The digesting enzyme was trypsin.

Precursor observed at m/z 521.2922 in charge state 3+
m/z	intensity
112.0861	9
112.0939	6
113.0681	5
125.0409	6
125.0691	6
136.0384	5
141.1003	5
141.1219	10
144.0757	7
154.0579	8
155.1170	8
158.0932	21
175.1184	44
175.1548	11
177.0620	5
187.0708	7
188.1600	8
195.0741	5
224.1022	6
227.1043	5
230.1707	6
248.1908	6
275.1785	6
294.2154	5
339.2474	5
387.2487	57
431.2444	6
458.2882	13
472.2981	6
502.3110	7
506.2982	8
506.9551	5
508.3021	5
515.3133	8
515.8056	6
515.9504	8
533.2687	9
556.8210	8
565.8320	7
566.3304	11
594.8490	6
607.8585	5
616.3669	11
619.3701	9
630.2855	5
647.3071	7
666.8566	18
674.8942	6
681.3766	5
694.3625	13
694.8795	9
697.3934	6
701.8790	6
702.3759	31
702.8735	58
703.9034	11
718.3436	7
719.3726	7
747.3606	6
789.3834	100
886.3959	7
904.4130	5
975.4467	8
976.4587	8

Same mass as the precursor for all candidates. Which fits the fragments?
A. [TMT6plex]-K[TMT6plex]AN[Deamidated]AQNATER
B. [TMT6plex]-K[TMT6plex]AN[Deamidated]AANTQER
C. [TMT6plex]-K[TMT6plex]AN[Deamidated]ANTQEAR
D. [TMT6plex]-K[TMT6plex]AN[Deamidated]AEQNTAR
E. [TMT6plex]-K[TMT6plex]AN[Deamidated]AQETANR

B
Matched b and y ions per candidate: 7 for A, 12 for B, 7 for C, 7 for D and 7 for E.

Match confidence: 99%
Ions assigned:
* 112.0861 = immonium R-NH3
* 158.0932 = y1-NH3
* 175.1184 = y1
* 187.0708 = int. AN[Deamidated]
* 230.1707 = tag ion
* 294.2154 = b1++
* 387.2487 = b3++
* 458.2882 = b5++
* 506.2982 = b6-H2O++
* 515.3133 = b6++
* 533.2687 = y4
* 556.8210 = b7-H2O++
* 565.8320 = b7++
* 630.2855 = y5-NH3
* 647.3071 = y5
* 718.3436 = y6
* 789.3834 = y7
* 886.3959 = y8-H2O
* 904.4130 = y8
* 975.4467 = y9
* 976.4587 = y9 iso1